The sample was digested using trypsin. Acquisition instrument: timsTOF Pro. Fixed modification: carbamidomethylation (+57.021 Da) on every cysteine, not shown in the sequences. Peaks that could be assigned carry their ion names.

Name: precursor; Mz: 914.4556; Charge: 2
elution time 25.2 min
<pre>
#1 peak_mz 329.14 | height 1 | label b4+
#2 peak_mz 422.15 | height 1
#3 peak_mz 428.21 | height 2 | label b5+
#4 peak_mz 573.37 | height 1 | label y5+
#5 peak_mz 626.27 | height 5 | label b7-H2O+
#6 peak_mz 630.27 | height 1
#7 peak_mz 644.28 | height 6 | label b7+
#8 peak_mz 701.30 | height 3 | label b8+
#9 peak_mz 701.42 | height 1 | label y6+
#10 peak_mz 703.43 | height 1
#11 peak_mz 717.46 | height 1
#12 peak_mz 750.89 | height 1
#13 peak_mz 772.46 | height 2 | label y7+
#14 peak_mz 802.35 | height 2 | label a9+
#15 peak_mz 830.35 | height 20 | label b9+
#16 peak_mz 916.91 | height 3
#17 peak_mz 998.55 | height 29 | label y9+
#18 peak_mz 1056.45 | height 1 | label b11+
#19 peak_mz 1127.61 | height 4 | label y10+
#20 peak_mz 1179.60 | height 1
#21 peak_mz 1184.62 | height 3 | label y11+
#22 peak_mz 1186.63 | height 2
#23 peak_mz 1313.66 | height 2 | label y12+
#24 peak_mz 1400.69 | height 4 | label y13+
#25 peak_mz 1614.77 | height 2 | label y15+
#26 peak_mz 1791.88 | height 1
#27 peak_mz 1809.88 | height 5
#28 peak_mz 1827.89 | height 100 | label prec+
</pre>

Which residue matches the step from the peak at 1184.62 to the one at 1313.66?
It works out to 129.04, which fits glutamate (E) (residue mass 129.04).

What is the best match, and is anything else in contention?
AAADVSEGEPEAQTLAIR (0.99)